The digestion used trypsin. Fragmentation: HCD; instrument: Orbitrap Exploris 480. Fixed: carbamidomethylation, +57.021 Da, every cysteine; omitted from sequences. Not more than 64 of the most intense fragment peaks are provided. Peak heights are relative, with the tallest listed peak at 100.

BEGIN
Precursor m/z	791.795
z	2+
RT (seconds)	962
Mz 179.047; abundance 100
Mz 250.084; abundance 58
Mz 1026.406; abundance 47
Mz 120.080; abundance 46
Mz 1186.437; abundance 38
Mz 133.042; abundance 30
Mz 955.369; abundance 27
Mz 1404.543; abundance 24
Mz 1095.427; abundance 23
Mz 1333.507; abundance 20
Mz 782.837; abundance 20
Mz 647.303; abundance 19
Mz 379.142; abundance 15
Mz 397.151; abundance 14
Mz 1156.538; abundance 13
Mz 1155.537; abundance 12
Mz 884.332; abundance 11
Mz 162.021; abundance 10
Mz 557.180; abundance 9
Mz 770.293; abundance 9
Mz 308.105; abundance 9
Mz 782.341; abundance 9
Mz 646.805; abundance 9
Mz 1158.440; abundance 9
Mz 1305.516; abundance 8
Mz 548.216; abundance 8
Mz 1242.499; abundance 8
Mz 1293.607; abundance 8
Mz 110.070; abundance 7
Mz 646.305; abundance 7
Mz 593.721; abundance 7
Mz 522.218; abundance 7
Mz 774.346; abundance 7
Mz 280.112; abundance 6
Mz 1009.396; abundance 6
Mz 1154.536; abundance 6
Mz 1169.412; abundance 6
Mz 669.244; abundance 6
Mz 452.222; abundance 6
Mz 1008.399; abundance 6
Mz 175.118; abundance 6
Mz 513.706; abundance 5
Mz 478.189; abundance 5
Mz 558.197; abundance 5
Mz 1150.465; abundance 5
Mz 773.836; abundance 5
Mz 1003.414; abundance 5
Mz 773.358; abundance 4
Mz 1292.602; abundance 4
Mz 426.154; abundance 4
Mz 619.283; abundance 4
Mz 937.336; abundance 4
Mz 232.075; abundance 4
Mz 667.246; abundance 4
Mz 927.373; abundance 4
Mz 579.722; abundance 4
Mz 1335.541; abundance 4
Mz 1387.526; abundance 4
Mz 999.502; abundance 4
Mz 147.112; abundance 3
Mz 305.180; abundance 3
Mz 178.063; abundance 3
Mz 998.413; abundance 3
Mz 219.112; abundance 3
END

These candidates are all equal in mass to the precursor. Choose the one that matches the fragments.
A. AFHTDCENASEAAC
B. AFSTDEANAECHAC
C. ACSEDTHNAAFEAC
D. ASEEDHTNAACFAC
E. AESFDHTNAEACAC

It's D: ASEEDHTNAACFAC. Series b and y, matched ions: 5 for A, 6 for B, 5 for C, 15 for D and 4 for E.

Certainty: 99%
Ion assignments: 110.070 is imm H, 120.080 is imm F, 133.042 is imm C(cam), 179.047 is y1, 219.112 is internal FA, 232.075 is y2-H2O, 250.084 is y2, 280.112 is internal CF-CO, 308.105 is internal CF, 379.142 is y3-H2O, 397.151 is y3, 478.189 is b9^2, 513.706 is b10^2, 557.180 is y4, 593.721 is b11^2, 669.244 is b6, 770.293 is b7, 884.332 is b8, 927.373 is a9, 955.369 is b9, 998.413 is a10, 1008.399 is b10-H2O, 1009.396 is b10-H2O M+1, 1026.406 is b10, 1158.440 is a11, 1169.412 is b11-NH3, 1186.437 is b11, 1305.516 is a12, 1333.507 is b12, 1387.526 is b13-NH3, 1404.543 is b13